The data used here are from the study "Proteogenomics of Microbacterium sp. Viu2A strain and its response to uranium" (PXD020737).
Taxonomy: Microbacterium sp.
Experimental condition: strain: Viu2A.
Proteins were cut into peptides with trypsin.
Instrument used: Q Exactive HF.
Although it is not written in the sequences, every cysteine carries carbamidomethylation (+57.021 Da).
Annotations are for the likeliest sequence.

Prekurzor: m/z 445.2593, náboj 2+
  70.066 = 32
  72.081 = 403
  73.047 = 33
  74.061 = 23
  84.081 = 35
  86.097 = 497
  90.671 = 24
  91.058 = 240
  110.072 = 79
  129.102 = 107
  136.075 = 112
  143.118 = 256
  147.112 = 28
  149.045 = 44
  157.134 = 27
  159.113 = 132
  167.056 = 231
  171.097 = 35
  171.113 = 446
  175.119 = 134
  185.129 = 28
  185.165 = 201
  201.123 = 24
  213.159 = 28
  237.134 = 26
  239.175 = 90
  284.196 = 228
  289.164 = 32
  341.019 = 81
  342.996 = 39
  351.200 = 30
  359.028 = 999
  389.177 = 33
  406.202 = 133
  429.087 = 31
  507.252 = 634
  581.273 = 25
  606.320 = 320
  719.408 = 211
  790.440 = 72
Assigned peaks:
72.081	immonium V
74.061	immonium T
86.097	immonium L/I
143.118	a2
157.134	internal AL-CO
171.113	b2
175.119	y1
185.129	internal AL
185.165	internal LV-CO
201.123	internal VT
213.159	internal LV
284.196	b3
351.200	y7-H2O²⁺
389.177	y4-NH3
406.202	y4
507.252	y5
606.320	y6
719.408	y7
790.440	y8
Peptide call: VALVTGSSR
Confidence: near certain, 99%
Modified residues: none | Intensity explained: 60% | Stretches of unproven order: G6-S8